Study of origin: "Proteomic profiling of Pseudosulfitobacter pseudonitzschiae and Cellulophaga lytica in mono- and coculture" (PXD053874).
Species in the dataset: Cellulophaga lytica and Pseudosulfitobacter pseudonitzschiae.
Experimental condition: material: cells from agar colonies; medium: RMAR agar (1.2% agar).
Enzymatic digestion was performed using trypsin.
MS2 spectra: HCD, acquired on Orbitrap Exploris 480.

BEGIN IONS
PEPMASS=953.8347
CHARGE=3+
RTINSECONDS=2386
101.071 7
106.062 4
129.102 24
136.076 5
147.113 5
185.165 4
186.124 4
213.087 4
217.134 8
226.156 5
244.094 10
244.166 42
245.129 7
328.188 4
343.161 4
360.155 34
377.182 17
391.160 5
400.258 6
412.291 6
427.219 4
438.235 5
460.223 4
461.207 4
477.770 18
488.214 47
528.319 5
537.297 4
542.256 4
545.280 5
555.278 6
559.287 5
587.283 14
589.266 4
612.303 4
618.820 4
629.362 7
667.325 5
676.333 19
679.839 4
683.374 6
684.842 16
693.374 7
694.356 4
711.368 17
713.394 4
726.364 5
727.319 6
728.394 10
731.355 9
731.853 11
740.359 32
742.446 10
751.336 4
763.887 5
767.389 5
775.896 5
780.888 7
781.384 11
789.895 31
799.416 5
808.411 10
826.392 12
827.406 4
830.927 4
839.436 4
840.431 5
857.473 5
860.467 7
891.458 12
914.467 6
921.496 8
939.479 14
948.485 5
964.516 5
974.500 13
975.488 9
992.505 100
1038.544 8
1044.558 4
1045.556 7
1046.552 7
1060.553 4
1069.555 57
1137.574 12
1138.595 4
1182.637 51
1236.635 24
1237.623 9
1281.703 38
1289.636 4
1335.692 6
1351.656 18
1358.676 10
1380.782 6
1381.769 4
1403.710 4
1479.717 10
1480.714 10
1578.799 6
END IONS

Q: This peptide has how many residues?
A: Residue count: 26.

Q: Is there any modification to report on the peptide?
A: No modifications to list.

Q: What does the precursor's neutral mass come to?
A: It comes to 2858.482 Da, via (m/z − 1.00728) × 3.

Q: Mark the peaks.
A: 147.11: y1; 244.17: y2; 400.26: y4; 528.32: y5; 629.36: y6; 742.45: y7; 857.47: y8; 477.77: y9++; 1069.56: y10; 1182.64: y11; 1281.70: y12; 1380.78: y13; 412.29: b4; 728.39: b7; 891.46: b8; 992.51: b9; 545.28: b10++; 1236.64: b11; 618.82: b11++; 1351.66: b12; 676.33: b12++; 1479.72: b13; 740.36: b13++; 1578.80: b14; 789.90: b14++; 839.44: b15++; 129.10: y1-H2O; 226.16: y2-H2O; 711.37: b7-NH3; 974.50: b9-H2O; 975.49: b9-NH3; 667.33: b12-H2O++; 731.36: b13-H2O++; 731.85: b13-NH3++; 780.89: b14-H2O++; 781.38: b14-NH3++; 830.93: b15-NH3++; 964.52: a9; 213.09: internal DP; 217.13: internal PF-CO; 244.09: internal DQ; 245.13: internal PF; 328.19: internal VLD; 343.16: internal DQV; 360.16: internal PFD; 391.16: internal FDQ; 427.22: internal PDLT; 461.21: internal TPFD; 488.21: internal PFDQ; 555.28: internal PDLTQ; 587.28: internal PFDQV; 612.30: internal PDLTQG; 101.07: immonium Q; 136.08: immonium Y; 1480.71: b13 M+1

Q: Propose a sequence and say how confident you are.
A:
#1 KLGINSDYTPFDQVVLDPDLTQGVPK (confidence 0.99)

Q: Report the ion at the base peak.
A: m/z 992.505 is b9: the first 9 residues (KLGINSDYT), charge 1+.

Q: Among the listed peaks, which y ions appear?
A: y1, y2, y4, y5, y6, y7, y8, y9, y10, y11, y12 and y13.